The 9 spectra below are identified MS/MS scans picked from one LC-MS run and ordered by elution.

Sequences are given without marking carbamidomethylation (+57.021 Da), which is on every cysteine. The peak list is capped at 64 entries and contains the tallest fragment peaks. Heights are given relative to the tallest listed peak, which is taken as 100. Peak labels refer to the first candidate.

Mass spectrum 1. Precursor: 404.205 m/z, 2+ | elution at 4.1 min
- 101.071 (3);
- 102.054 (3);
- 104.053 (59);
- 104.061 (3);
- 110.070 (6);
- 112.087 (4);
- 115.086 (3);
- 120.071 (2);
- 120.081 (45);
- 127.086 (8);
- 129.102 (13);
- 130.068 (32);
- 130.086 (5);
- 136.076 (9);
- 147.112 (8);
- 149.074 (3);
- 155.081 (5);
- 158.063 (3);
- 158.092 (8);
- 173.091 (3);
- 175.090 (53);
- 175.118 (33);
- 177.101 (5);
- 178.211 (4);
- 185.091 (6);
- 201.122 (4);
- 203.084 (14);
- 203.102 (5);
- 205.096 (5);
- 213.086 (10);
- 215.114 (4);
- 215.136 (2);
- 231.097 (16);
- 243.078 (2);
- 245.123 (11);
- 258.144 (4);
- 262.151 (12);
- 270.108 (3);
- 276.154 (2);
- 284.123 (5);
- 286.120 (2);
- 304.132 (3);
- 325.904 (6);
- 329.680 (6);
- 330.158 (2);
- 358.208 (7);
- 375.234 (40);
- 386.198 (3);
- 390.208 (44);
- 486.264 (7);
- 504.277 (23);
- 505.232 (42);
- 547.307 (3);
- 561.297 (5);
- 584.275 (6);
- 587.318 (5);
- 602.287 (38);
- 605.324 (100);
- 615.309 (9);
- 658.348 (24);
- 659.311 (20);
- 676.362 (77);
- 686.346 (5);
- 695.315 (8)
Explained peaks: imm E = 102.054, imm M = 104.053, imm R-NH3 = 112.087, int(AT-H2O) = 155.081, y1-NH3 = 158.092, int(AT) = 173.091, a2 = 175.090, y1 = 175.118, int(IS) = 201.122, b2 = 203.084, int(TE-CO) = 203.102, int(TE-H2O) = 213.086, int(TE) = 231.097, y2-NH3 = 245.123, y2 = 262.151, b3-H2O = 286.120, b3 = 304.132, y6-H2O²⁺ = 329.680, y3-NH3 = 358.208, y3 = 375.234, y4-H2O = 486.264, y4 = 504.277, y5-H2O = 587.318, y5 = 605.324, y6-H2O = 658.348, y6 = 676.362
Hits:
1. MATEISR [99%]
Modified residues: none

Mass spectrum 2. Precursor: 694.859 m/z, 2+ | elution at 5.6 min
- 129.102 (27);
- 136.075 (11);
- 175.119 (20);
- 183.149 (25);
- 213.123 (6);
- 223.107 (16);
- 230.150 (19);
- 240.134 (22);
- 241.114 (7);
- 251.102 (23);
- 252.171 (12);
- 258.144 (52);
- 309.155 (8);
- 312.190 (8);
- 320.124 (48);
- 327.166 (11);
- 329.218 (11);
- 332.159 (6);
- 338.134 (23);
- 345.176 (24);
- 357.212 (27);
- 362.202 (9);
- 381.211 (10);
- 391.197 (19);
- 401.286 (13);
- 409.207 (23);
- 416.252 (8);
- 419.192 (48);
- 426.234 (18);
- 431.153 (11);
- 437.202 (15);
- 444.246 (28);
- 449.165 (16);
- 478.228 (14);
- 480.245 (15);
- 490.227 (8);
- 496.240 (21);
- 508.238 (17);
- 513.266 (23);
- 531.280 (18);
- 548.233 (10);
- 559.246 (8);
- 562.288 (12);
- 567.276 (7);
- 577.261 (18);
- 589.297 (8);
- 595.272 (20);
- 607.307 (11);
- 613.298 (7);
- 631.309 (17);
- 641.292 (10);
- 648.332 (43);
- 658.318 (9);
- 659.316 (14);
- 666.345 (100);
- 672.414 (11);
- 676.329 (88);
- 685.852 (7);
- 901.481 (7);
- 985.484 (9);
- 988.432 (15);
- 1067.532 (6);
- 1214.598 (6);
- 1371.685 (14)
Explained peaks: y1 = 175.119, y3 = 401.286, b8²⁺ = 437.202, y5 = 672.414, precursor-H2O²⁺ = 685.852, y7 = 901.481, b9 = 988.432, b11 = 1214.598
Hits:
1. LSSAENDRDILR [90%]
Modified residues: none

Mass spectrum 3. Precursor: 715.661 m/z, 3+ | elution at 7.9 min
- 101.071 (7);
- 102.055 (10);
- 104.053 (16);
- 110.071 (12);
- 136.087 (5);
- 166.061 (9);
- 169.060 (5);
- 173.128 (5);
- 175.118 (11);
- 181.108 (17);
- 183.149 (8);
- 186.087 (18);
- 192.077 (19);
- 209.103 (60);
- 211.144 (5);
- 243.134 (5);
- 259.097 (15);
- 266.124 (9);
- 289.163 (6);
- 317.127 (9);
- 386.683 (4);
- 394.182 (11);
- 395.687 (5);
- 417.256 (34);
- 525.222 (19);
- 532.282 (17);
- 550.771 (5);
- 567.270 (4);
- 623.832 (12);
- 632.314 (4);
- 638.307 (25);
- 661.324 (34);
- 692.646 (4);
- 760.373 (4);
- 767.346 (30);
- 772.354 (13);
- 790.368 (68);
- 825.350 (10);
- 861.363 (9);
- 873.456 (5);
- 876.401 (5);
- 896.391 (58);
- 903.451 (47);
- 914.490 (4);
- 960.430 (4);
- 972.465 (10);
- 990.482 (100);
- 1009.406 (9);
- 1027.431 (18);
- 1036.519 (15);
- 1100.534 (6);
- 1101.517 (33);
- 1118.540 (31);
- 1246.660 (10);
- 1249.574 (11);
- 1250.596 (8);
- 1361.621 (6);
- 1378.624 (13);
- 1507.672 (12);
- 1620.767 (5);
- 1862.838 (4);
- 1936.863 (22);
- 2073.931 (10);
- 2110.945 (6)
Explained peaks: imm Q = 101.071, imm E = 102.055, imm M = 104.053, imm H = 110.071, y1 = 175.118, a2 = 181.108, int(GQ) = 186.087, b2 = 209.103, int(LE) = 243.134, b3 = 266.124, y2 = 289.163, int(GQM) = 317.127, y6-H2O²⁺ = 386.683, b4 = 394.182, y6²⁺ = 395.687, y3 = 417.256, b5 = 525.222, y4 = 532.282, y9-H2O²⁺ = 550.771, b6 = 638.307, y5 = 661.324, b7 = 767.346, y6-H2O = 772.354, y6 = 790.368, y14²⁺ = 876.401, b8 = 896.391, y7 = 903.451, y16-NH3²⁺ = 960.430, y8-H2O = 972.465, y8 = 990.482, b9 = 1027.431, y9-H2O = 1100.534, y9-NH3 = 1101.517, y9 = 1118.540, y10 = 1249.574, y11 = 1378.624, y12 = 1507.672, y16 = 1936.863, y17 = 2073.931
Hits:
1. AHGQMLEEMQSLEEDKNR [99%]
Modified residues: none

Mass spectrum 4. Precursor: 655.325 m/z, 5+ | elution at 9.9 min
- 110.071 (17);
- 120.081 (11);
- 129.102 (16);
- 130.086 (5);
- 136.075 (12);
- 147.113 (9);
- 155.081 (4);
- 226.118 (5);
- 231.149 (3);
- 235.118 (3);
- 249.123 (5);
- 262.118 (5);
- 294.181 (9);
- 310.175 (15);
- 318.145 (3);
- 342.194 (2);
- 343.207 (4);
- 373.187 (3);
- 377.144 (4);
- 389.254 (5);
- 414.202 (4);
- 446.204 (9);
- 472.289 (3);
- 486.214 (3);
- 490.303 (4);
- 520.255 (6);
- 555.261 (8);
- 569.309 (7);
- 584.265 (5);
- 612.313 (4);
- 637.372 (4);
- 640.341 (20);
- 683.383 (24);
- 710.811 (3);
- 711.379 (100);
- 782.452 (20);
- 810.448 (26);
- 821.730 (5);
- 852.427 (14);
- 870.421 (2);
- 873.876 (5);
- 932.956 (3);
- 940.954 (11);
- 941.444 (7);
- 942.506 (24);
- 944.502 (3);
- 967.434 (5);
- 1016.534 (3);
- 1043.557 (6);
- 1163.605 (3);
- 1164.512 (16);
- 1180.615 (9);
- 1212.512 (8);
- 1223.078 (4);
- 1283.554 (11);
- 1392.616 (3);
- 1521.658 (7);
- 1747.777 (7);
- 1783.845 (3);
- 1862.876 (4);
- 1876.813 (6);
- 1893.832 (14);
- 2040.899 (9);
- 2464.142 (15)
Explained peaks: imm H = 110.071, imm F = 120.081, y1-H2O = 129.102, y1-NH3 = 130.086, imm Y = 136.075, y1 = 147.113, int(PG) = 155.081, int(PQ) = 226.118, int(HP) = 235.118, y2 = 310.175, int(PGY) = 318.145, b3 = 343.207, int(PQF) = 373.187, int(PGYQ) = 446.204, int(PQFF) = 520.255, b5 = 569.309, b6 = 640.341, a7 = 683.383, b7 = 711.379, a8 = 782.452, b8 = 810.448, y21³⁺ = 821.730, y16²⁺ = 940.954, y7 = 942.506, y8 = 1043.557, y9 = 1180.615, y21-H2O²⁺ = 1223.078, y15 = 1783.845, y16-H2O = 1862.876
Hits:
1. VSRPEAAVPGYQHPSEAMNAHTPQFFIYK [90%]
Modified residues: none

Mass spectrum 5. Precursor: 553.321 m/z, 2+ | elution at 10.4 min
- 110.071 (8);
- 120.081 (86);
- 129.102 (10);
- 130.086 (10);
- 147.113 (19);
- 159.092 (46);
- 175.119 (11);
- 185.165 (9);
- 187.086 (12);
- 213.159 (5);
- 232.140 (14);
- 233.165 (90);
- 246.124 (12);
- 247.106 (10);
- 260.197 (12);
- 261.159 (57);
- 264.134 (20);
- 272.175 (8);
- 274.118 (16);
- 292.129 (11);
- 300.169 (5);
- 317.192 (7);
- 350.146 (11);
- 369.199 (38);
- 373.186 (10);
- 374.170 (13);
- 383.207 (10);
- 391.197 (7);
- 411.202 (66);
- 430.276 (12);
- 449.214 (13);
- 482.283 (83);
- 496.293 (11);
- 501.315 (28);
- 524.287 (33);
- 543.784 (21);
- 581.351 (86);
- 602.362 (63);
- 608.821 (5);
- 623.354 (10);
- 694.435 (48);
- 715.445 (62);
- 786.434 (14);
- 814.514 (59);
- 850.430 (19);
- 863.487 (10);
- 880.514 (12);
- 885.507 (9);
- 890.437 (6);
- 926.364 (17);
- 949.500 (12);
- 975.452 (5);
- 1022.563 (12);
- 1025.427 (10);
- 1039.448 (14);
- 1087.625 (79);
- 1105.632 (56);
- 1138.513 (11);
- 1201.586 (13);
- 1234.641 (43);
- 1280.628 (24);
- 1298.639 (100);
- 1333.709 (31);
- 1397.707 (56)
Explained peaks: y1 = 175.119, a2 = 264.134, b2-H2O = 274.118, b2 = 292.129, y3-NH3 = 300.169, y3 = 317.192, b3-H2O = 373.186, b3-NH3 = 374.170, b3 = 391.197, y4 = 430.276, y5 = 501.315, y6 = 602.362, y7 = 715.445, y8 = 814.514, precursor = 1105.632
Hits:
1. QYVLTALAAR [99%]
Modified residues: none

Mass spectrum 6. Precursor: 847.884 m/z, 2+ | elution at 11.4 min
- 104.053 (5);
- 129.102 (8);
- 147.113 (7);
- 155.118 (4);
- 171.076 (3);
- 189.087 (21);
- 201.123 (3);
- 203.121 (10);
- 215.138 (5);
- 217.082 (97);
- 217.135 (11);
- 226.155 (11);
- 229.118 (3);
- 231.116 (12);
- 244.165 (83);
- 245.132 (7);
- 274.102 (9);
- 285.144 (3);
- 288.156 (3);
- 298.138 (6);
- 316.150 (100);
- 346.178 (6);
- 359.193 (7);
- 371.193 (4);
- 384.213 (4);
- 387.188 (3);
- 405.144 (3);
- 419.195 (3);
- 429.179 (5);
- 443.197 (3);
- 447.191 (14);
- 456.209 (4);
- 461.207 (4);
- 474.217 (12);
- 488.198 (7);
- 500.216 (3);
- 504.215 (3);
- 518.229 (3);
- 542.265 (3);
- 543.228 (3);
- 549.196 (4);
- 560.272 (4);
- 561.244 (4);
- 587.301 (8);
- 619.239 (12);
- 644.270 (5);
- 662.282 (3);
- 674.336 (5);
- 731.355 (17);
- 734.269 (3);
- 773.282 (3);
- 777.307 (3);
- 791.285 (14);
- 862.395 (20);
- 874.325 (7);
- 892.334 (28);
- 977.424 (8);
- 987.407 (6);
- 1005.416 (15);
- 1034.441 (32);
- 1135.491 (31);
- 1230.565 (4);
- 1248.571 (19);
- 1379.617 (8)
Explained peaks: imm M = 104.053, y1-H2O = 129.102, y1 = 147.113, a2 = 189.087, int(SL) = 201.123, int(VM-CO) = 203.121, int(LT) = 215.138, b2 = 217.082, int(ML-CO) = 217.135, y2-H2O = 226.155, int(EV) = 229.118, int(VM) = 231.116, y2 = 244.165, int(ML) = 245.132, int(TGD) = 274.102, a3 = 288.156, b3-H2O = 298.138, b3 = 316.150, int(MLT) = 346.178, y3 = 359.193, int(LTGD) = 387.188, int(TGDM) = 405.144, a4 = 419.195, b4-H2O = 429.179, b4 = 447.191, y4-H2O = 456.209, y4 = 474.217, b5-H2O = 542.265, b5 = 560.272, y5 = 587.301, y6 = 674.336, y7 = 731.355, y8 = 862.395, y9 = 977.424, y10 = 1034.441, y11 = 1135.491, y12-H2O = 1230.565, y12 = 1248.571, y13 = 1379.617
Hits:
1. SEVMLTGDMGSLDDPK [99%]
Modified residues: none

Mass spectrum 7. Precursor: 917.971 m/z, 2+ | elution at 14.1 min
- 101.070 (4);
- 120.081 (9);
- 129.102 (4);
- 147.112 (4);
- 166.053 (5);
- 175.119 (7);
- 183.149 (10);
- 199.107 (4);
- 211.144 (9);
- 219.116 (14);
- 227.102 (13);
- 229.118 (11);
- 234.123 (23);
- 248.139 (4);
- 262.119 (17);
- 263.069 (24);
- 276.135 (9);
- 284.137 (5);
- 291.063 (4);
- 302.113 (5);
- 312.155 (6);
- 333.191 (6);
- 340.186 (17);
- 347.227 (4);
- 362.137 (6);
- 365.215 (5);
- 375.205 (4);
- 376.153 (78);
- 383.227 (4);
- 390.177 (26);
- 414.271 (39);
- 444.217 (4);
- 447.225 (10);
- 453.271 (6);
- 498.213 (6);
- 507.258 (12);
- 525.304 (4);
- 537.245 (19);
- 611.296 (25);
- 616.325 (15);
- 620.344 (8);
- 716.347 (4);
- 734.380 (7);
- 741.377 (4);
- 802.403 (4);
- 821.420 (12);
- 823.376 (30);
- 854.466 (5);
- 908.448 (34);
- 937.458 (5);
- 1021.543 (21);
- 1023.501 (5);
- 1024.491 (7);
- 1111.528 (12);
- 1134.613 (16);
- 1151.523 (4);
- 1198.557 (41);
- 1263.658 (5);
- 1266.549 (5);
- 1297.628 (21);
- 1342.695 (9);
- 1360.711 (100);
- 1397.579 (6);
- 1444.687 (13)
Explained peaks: y1-H2O = 129.102, y1 = 147.112, int(PE-CO) = 199.107, int(PE) = 227.102, b2 = 229.118, int(DM(ox)) = 263.069, b3-CH4SO = 312.155, int(PEL) = 340.186, y3 = 347.227, int(DM(ox)V) = 362.137, b3 = 376.153, int(PELL) = 453.271, y4 = 507.258, y5 = 620.344, y6 = 734.380, y7 = 821.420, y8 = 908.448, y9 = 1021.543, y10 = 1134.613, b11-NH3 = 1198.557, y11 = 1263.658, y12-H2O = 1342.695, y12 = 1360.711
Hits:
1. IDM(ox)VPELLSSNLCSLK [99%]
Modified residues: oxidation on M3

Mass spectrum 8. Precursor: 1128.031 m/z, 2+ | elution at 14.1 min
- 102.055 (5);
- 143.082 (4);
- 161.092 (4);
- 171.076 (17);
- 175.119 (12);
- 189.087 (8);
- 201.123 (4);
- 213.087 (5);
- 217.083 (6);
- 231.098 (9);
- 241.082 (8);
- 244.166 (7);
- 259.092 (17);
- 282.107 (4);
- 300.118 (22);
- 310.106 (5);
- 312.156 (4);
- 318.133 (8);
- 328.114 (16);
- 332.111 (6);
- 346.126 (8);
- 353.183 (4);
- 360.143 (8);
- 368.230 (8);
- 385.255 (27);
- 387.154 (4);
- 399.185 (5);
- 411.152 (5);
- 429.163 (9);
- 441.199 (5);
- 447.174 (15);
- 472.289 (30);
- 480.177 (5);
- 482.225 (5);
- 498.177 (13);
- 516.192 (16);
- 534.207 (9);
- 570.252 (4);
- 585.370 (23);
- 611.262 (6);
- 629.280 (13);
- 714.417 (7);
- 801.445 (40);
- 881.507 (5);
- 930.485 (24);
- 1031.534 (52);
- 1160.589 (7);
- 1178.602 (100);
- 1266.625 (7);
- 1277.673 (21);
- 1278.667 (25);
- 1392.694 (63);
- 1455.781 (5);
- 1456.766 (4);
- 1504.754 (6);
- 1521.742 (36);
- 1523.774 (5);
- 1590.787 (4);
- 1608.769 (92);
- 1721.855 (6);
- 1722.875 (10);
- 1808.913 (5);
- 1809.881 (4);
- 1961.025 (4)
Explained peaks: imm E = 102.055, a2 = 161.092, b2-H2O = 171.076, y1 = 175.119, b2 = 189.087, int(SL) = 201.123, int(TE-H2O) = 213.087, int(ES) = 217.083, int(TE) = 231.098, int(EE-H2O) = 241.082, int(EE) = 259.092, b3-H2O = 300.118, b3 = 318.133, int(EES-H2O) = 328.114, int(SED) = 332.111, int(EES) = 346.126, int(TEE) = 360.143, y3-NH3 = 368.230, y3 = 385.255, b4-H2O = 429.163, b4 = 447.174, y4 = 472.289, b5-H2O = 516.192, b5 = 534.207, y5 = 585.370, b6-H2O = 629.280, y6 = 714.417, y7 = 801.445, y8 = 930.485, y9 = 1031.534, y10-H2O = 1160.589, y10 = 1178.602, y11 = 1277.673, y11 iso1 = 1278.667, y12 = 1392.694, y13 = 1521.742, y14 = 1608.769, y15 = 1721.855
Hits:
1. STEESLSEDVFTESELSPIR [99%]
Modified residues: none

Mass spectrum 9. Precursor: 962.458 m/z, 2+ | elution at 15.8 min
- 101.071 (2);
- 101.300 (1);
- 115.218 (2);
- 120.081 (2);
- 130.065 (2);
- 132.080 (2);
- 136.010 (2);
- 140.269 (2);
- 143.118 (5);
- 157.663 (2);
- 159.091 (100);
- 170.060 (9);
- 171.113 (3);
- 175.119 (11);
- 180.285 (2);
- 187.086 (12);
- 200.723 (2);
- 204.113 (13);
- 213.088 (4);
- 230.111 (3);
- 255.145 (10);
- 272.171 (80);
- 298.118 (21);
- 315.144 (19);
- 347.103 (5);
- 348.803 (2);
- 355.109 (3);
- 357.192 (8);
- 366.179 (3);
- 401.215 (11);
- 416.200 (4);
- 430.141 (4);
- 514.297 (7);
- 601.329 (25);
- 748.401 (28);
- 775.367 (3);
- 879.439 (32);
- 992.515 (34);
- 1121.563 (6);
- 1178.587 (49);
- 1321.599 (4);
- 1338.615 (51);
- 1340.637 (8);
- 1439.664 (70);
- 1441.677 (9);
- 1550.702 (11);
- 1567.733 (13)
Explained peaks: imm Q = 101.071, imm F = 120.081, a2 = 143.118, imm W = 159.091, b2 = 171.113, y1 = 175.119, int(QT) = 230.111, y2-NH3 = 255.145, y2 = 272.171, int(WQ) = 315.144, int(CGE) = 347.103, b3 = 357.192, y3 = 401.215, y4 = 514.297, y5 = 601.329, y6 = 748.401, y7 = 879.439, y8 = 992.515, y9 = 1121.563, y10 = 1178.587, y11-NH3 = 1321.599, y11 = 1338.615, y12 = 1439.664, y13-NH3 = 1550.702, y13 = 1567.733
Hits:
1. GLWQTCGELMFSLEPR [99%]
Modified residues: only the fixed ones

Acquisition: Cell line proteomes, likely fractionated for deep coverage and in part stable isotope labelled; LC-MS/MS on Orbitrap Fusion Lumos; reprocessed with MaxQuant. Proteolysis was carried out with trypsin. MS/MS acquired on Orbitrap Fusion Lumos.